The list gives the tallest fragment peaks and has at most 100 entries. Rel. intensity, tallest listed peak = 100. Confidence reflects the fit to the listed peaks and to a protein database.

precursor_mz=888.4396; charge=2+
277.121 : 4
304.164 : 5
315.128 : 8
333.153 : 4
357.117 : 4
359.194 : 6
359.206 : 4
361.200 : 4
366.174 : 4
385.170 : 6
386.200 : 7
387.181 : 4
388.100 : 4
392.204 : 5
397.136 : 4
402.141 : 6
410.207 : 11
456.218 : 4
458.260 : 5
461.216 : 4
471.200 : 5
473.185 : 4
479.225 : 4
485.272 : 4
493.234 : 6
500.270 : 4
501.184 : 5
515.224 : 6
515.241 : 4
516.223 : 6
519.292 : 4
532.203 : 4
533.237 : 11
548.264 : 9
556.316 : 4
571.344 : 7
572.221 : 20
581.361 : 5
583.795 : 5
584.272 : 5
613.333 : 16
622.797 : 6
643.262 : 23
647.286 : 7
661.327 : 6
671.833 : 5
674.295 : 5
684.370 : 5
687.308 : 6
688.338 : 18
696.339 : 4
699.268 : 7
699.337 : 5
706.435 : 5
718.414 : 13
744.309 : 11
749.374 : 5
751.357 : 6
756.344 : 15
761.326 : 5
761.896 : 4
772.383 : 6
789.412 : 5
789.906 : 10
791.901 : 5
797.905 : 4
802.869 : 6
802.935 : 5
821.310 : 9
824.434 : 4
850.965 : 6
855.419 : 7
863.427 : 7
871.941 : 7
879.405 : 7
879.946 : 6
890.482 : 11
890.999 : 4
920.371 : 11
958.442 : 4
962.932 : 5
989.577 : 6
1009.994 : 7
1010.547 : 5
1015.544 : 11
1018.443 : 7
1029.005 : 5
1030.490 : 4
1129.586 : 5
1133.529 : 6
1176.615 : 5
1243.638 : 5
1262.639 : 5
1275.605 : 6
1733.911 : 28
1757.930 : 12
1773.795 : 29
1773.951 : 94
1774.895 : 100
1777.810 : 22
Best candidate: SGC[+71.0371]TINNPAEFIVDPK, probability 35%
Neutral mass: 1774.865 Da
Annotation: 359.194 is y3, 402.141 is b4-H2O, 458.260 is y4, 515.224 is b5-H2O, 533.237 is b5, 571.344 is y5, 647.286 is b6, 718.414 is y6, 761.326 is b7, 1015.544 is y9, 1129.586 is y10, 1243.638 is y11

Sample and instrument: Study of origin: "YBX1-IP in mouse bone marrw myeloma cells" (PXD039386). The sample comes from Mus musculus. Recorded for this sample: material: bone marrow myeloma cells; treatment: immunoprecipitation with anti-YBX1 antibody; extract: YBX1 immunoprecipitate, in-gel trypsin digest. The protease used was trypsin. Acquisition: CID on Q Exactive HF.